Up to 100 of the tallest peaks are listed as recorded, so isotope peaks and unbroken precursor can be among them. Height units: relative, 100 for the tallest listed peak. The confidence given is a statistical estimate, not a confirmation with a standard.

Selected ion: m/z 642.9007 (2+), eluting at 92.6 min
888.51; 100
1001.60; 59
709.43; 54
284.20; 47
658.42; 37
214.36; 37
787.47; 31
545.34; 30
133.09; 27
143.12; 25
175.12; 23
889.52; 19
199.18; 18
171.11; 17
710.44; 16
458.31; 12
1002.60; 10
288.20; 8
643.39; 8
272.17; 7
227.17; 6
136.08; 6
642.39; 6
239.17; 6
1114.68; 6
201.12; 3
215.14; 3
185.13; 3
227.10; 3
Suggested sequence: GIILTELSAVRL
Match confidence: 99%
Not ruled out: -
Monoisotopic mass: 1283.7813 Da
Share of listed intensity explained: 69%
Cleavages seen: 8 of 11
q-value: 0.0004
Peak assignments: 143.12 -> a_2 | 171.11 -> b_2 | 199.18 -> internal II-CO | 201.12 -> internal LS | 215.14 -> internal LT | 227.17 -> internal II | 284.20 -> b_3 | 288.20 -> y_2 | 458.31 -> y_4 | 545.34 -> y_5 | 658.42 -> y_6 | 787.47 -> y_7 | 888.51 -> y_8 | 889.52 -> y_8 isotope | 1001.60 -> y_9 | 1002.60 -> y_9 isotope | 1114.68 -> y_10

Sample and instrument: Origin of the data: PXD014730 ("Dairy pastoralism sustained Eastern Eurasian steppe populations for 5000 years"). Sample conditions: organism: Homo sapiens (ancient); material: dental calculus; extract: demineralized, SP3 protein extraction. Proteins were proteolysed with trypsin. These spectra were measured on Q Exactive.